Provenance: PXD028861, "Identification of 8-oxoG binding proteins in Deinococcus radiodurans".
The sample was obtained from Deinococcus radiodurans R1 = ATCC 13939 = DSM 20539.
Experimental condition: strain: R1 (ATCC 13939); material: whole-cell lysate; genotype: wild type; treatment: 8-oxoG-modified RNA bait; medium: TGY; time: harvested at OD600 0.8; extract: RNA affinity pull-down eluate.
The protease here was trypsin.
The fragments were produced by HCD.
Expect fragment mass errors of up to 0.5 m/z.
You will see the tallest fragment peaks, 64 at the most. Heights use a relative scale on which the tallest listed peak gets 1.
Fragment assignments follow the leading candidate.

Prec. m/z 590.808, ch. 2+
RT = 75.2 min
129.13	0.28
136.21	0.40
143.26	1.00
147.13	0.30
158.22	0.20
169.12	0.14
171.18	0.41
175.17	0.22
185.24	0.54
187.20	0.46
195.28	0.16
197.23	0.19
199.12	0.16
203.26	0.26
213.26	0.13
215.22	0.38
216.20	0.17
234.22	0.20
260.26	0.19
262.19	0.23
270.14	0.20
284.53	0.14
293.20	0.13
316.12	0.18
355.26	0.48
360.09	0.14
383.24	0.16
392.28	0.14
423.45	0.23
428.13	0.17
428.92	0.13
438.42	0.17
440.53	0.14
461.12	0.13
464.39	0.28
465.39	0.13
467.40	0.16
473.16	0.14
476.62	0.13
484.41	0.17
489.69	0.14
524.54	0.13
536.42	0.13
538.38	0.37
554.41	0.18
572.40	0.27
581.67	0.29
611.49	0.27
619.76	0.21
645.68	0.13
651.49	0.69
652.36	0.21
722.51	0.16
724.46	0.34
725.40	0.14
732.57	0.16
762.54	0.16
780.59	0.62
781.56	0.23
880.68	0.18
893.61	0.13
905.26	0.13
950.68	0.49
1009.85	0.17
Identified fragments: {"y1": 147.13, "y3": 423.45, "y4": 538.38, "y5": 651.49, "y6": 780.59, "y7": 893.61, "y8": 950.68, "y6-H2O": 762.54, "b2-H2O": 213.26, "b3-H2O": 270.14, "b4-H2O": 383.24, "a2": 203.26, "a3 or y2": 260.26, "imm(Y)": 136.21, "y5 isotope": 652.36, "y6 isotope": 781.56}
Putative IDs:
* ETGLELDYLK | 99%
PTMs: none | Intensity explained: 31% | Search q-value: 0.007 | Protein match: Transport protein, putative (DR_2463, Q9RRM5) | Taxon: Deinococcus radiodurans